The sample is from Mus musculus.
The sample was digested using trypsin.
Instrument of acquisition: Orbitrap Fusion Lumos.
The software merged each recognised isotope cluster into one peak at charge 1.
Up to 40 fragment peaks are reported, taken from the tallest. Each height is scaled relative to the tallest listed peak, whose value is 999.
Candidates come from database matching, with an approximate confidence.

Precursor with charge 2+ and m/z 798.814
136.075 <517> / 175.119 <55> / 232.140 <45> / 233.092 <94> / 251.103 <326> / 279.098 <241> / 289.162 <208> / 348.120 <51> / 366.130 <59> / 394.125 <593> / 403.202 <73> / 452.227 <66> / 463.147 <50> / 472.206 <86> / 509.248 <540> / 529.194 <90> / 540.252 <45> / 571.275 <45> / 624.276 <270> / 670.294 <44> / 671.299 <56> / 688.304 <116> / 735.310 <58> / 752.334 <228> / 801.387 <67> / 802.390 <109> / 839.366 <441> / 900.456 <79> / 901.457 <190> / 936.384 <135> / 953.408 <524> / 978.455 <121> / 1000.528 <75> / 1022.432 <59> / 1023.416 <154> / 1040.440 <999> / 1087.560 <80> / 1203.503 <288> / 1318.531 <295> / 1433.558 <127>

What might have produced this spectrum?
{"YDDYSNSQDGYGGR": "almost certain"}

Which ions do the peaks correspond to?
y1 at 175.119; y2 at 232.140; y3 at 289.162; y4 at 452.227; y5 at 509.248; y6 at 624.276; y7 at 752.334; y8 at 839.366; y9 at 953.408; y10 at 1040.440; y11 at 1203.503; y12 at 1318.531; y13 at 1433.558; b2 at 279.098; b3 at 394.125; y7-NH3 at 735.310; y9-NH3 at 936.384; y10-H2O at 1022.432; y10-NH3 at 1023.416; a2 at 251.103; a3 at 366.130; Imm-Y at 136.075

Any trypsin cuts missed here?
Zero missed sites.

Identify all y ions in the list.
y1, y2, y3, y4, y5, y6, y7, y8, y9, y10, y11, y12 and y13.

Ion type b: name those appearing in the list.
b2 and b3.

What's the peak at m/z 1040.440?
The peak at m/z 1040.440 is y10: the last 10 residues (SNSQDGYGGR), charge 1+.